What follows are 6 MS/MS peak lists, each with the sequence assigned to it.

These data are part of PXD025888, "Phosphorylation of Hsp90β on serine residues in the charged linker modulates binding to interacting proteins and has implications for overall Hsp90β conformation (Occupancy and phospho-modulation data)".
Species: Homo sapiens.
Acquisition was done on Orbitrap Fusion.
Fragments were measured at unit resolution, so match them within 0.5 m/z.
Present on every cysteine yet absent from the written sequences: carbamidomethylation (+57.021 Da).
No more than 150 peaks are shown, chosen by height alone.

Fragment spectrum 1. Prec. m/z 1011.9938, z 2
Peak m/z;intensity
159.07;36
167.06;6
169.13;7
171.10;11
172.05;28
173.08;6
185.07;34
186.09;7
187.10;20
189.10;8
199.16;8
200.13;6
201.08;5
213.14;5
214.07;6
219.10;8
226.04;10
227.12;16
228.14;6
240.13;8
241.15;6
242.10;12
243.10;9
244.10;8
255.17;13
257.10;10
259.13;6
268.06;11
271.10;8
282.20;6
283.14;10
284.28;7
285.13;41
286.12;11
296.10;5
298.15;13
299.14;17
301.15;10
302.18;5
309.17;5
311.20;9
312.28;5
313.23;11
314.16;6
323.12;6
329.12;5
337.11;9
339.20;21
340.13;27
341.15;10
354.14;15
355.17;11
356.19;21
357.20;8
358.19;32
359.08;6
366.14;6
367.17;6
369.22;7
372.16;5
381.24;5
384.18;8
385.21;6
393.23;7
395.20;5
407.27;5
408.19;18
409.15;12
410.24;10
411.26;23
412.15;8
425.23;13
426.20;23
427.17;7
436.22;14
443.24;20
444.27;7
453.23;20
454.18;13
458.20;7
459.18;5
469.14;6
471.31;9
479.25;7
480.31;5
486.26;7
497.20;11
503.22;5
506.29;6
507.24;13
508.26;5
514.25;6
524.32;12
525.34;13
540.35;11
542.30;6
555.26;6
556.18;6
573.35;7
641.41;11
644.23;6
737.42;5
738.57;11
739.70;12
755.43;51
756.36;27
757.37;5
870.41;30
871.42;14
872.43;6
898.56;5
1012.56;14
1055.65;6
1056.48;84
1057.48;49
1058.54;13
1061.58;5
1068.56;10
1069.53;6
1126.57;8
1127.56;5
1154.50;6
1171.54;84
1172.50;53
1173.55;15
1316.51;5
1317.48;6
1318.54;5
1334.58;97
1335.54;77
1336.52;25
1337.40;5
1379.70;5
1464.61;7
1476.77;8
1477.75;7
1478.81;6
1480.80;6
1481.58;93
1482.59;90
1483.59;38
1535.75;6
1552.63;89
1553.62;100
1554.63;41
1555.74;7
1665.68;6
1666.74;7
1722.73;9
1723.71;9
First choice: SVNGLAFYDWDNTELIR[Label:13C(6)15N(4)] (prob. 99%)
Calculated mass: 2021.9722 Da
Explained intensity: 56%
Species: Homo sapiens
Peak labels: y1-18 167.06; b2-18 169.13; y1 185.07; b2 187.10; b3-18 283.14; y2 298.15; b3 301.15; b4-18 340.13; b4 358.19; b4 M+1 359.08; y3-18 393.23; y3 411.26; y3 M+1 412.15; a5 443.24; b5-18 453.23; b5 471.31; a6 514.25; b6-18 524.32; b6-17 525.34; y4 540.35; b6 542.30; y5 641.41; y6-18 737.42; y6 755.43; y6 M+1 756.36; y7 870.41; y7 M+1 871.42; y8 1056.48; y8 M+1 1057.48; y9-17 1154.50; y9 1171.54; y9 M+1 1172.50; y10-18 1316.51; y10-17 1317.48; y10-17 M+1 1318.54; y10 1334.58; y10 M+1 1335.54; y11-17 1464.61; y11 1481.58; y11 M+1 1482.59; y12-17 1535.75; y12 1552.63; y12 M+1 1553.62; y13 1665.68; y13 M+1 1666.74; y14 1722.73; y14 M+1 1723.71

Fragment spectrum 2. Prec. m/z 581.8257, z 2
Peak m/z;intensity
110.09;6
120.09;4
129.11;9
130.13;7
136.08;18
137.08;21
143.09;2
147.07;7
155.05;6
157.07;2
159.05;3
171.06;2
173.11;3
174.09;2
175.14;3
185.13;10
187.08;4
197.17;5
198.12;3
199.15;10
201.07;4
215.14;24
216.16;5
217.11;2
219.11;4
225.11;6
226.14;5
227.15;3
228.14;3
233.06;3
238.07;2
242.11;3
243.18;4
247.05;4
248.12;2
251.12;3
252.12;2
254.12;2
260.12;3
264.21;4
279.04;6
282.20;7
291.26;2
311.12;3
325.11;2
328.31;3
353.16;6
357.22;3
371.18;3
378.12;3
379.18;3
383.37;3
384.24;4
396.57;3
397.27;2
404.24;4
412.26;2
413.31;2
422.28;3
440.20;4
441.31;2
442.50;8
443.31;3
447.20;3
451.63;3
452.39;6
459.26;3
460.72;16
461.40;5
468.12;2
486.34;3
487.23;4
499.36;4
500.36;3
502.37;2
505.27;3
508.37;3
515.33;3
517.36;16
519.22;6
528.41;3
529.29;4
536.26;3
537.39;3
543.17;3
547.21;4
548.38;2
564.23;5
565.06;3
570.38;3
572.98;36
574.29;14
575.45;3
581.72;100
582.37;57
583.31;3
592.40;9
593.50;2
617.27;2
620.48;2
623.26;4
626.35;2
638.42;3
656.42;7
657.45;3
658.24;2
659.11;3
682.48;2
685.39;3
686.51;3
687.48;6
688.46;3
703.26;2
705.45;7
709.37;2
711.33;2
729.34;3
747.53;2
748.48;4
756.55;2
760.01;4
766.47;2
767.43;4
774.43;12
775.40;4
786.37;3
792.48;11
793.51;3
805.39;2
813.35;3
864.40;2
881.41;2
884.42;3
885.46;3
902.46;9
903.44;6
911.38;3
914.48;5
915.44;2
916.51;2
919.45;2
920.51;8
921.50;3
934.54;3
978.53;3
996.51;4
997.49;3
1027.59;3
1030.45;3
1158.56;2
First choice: EIQSLSGR[Label:13C(6)15N(4)]PR[Label:13C(6)15N(4)] (prob. 99%)
Calculated mass: 1161.6369 Da
Explained intensity: 23%
Species: Homo sapiens
Peak labels: y1 185.13; a2 215.14; b2-18 225.11; b2 243.18; y2-18 264.21; y2 282.20; b3-18 353.16; b3 371.18; b4-18 440.20; y8^2+ 460.72; y4 505.27; y9^2+ 517.36; precursor-18^2+ 572.98; y5 592.40; y5 M+1 593.50; y6 705.45; y7 792.48; y7 M+1 793.51; b8-17 864.40; b8 881.41; y8 920.51; y8 M+1 921.50; b9 978.53

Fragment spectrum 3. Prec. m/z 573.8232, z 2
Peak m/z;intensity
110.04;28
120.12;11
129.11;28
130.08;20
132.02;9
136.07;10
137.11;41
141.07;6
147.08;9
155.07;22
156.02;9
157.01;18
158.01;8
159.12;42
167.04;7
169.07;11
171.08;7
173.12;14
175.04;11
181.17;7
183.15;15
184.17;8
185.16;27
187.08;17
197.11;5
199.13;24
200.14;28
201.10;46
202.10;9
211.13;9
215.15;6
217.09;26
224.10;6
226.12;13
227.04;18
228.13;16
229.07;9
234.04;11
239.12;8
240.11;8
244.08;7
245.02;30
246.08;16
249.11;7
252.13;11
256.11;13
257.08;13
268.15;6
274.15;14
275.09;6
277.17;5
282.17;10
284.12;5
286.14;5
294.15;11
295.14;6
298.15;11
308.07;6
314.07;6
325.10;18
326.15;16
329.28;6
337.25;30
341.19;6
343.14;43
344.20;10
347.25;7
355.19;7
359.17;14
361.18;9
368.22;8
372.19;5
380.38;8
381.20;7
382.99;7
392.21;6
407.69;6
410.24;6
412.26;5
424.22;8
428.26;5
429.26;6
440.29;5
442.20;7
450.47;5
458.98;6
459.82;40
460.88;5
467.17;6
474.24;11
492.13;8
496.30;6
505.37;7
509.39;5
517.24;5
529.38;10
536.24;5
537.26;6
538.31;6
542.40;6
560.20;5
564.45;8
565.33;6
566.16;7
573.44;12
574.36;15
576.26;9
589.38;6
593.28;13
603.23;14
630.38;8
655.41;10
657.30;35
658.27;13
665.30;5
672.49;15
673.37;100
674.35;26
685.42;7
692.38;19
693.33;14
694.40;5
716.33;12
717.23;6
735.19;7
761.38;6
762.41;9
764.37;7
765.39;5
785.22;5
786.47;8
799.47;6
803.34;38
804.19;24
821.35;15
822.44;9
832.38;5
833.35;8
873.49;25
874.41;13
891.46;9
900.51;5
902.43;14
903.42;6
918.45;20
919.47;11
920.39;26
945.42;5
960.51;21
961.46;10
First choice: WSSIPASK[Label:13C(6)15N(2)]PR[Label:13C(6)15N(4)] (prob. 99%)
Calculated mass: 1145.6312 Da
Explained intensity: 21%
Species: Homo sapiens
Peak labels: y1-18 167.04; y1 185.16; b2-18 256.11; b2 274.15; y2 282.17; y6^2+ 337.25; b3-18 343.14; b3 361.18; b4 474.24; y4 505.37; y5 576.26; y6 673.37; y6 M+1 674.35; y7 786.47; y8 873.49; y8 M+1 874.41; b9-17 945.42; y9 960.51; y9 M+1 961.46

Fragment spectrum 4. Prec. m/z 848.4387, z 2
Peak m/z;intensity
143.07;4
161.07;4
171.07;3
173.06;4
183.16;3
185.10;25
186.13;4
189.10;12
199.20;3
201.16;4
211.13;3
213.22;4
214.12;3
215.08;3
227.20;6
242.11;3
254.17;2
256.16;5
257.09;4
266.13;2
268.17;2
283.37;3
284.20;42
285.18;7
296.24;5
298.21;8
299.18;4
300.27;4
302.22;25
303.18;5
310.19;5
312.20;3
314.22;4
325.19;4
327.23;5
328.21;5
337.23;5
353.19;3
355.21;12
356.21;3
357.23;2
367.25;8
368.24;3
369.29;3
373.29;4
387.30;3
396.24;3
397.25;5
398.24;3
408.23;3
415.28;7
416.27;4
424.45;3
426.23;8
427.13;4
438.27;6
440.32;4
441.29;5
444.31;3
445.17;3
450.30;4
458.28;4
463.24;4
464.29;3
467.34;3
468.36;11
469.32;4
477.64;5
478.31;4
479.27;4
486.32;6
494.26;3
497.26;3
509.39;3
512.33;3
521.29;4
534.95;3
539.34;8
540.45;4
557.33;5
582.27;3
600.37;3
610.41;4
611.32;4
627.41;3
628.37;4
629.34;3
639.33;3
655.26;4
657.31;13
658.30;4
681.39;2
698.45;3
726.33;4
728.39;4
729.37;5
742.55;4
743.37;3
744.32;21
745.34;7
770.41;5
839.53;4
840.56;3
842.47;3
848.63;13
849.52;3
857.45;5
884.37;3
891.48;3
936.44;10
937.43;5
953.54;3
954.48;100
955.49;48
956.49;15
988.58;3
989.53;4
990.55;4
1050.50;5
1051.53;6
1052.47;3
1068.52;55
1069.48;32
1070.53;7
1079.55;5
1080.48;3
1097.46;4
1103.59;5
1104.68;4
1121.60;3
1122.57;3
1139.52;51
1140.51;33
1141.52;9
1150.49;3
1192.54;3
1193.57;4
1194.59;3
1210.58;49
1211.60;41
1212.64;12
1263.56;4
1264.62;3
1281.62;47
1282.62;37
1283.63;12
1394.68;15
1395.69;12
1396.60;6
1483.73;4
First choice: TSILAAANPISGHYDR[Label:13C(6)15N(4)] (prob. 99%)
Calculated mass: 1694.8616 Da
Explained intensity: 65%
Species: Homo sapiens
Peak labels: a2 161.07; b2-18 171.07; y1 185.10; b2 189.10; b3-18 284.20; y2 300.27; b3 302.22; a4 387.30; b4-18 397.25; b4 415.28; y3-18 445.17; a5 458.28; y3 463.24; b5-18 468.36; b5-18 M+1 469.32; b5 486.32; b6-18 539.34; b6 557.33; y4-18 582.27; b7-18 610.41; b7 628.37; y5-18 639.33; y5 657.31; y5 M+1 658.30; y6-18 726.33; y6 744.32; y6 M+1 745.34; y7 857.45; y8-18 936.44; y8 954.48; y8 M+1 955.49; y9-18 1050.50; y9-17 1051.53; y9-17 M+1 1052.47; y9 1068.52; y9 M+1 1069.48; b12-17 1079.55; b12-17 M+1 1080.48; y10-18 1121.60; y10 1139.52; y10 M+1 1140.51; y11-18 1192.54; y11-17 1193.57; y11-17 M+1 1194.59; y11 1210.58; y11 M+1 1211.60; y12-18 1263.56; y12 1281.62; y12 M+1 1282.62; y13 1394.68; y13 M+1 1395.69

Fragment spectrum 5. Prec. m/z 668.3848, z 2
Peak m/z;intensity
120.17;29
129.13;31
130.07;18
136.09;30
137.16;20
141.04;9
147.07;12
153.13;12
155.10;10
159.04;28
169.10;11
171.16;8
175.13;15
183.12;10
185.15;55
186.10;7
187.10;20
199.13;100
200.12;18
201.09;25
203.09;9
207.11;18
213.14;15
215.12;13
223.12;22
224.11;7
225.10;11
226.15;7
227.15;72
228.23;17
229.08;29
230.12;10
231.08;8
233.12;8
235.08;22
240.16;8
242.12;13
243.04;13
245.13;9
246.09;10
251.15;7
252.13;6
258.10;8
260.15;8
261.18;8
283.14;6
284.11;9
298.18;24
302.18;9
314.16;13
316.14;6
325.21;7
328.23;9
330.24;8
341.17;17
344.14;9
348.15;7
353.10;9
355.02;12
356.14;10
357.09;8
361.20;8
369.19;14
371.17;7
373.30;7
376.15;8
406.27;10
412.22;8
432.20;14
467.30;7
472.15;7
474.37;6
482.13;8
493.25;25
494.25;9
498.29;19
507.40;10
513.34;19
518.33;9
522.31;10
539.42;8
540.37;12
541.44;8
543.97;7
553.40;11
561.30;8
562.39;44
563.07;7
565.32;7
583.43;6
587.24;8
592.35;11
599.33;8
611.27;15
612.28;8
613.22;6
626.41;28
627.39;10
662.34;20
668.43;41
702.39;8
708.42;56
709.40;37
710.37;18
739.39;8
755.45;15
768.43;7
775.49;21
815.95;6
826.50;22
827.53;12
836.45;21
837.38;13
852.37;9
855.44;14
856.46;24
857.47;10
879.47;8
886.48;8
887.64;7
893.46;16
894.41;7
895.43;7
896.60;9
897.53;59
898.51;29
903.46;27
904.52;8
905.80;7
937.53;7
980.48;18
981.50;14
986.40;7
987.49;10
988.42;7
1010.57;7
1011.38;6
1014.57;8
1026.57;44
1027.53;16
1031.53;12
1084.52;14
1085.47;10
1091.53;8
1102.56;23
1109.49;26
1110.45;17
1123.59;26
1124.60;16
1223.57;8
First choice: LVPEAAEITASVK[Label:13C(6)15N(2)] (prob. 98%)
Calculated mass: 1334.7537 Da
Explained intensity: 20%
Species: Homo sapiens
Peak labels: y1 155.10; a2 185.15; b2 213.14; y3 341.17; y4 412.22; y5 513.34; y11^2+ 562.39; y6 626.41; y6 M+1 627.39; y7 755.45; y8 826.50; y8 M+1 827.53; y9-18 879.47; y9 897.53; y9 M+1 898.51; y10 1026.57; y10 M+1 1027.53; y11 1123.59; y11 M+1 1124.60

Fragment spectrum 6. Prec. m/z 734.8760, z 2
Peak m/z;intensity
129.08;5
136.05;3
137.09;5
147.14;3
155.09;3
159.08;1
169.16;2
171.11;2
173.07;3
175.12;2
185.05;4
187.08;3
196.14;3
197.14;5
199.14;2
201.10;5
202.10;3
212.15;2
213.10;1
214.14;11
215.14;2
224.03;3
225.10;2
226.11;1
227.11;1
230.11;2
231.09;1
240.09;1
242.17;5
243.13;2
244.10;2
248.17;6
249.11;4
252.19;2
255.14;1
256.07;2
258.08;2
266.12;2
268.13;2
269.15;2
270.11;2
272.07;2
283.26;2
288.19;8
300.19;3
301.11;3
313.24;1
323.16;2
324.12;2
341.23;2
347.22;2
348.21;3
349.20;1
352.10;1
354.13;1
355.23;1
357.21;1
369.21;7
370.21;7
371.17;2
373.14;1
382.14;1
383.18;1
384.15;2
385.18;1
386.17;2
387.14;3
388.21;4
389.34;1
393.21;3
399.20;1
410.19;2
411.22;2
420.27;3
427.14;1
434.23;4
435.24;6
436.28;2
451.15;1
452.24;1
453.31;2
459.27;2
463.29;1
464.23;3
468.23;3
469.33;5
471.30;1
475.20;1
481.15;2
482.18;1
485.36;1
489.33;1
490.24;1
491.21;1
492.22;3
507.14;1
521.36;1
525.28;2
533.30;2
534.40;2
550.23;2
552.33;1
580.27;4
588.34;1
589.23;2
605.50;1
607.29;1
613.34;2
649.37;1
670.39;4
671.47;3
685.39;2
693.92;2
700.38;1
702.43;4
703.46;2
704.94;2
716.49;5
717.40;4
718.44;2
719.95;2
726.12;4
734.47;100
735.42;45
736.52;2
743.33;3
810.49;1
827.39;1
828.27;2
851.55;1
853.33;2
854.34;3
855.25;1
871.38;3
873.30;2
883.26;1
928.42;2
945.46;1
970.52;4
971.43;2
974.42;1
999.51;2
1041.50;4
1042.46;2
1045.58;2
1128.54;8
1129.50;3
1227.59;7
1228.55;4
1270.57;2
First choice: QIVSAVQYCHQK[Label:13C(6)15N(2)] (prob. 99%)
Calculated mass: 1467.7384 Da
Explained intensity: 19%
Peak labels: imm. Y 136.05; y1-18 137.09; y1 155.09; a2 214.14; b2 242.17; y2-17 266.12; y2 283.26; a3 313.24; b3-18 323.16; b3 341.23; b4-18 410.19; b4-17 411.22; y3 420.27; a5 471.30; y4 580.27; precursor-18^2+ 726.12; y5 743.33; y6-17 854.34; y6-17 M+1 855.25; y6 871.38; y7 970.52; y7 M+1 971.43; y8 1041.50; y8 M+1 1042.46; y9 1128.54; y9 M+1 1129.50; y10 1227.59; y10 M+1 1228.55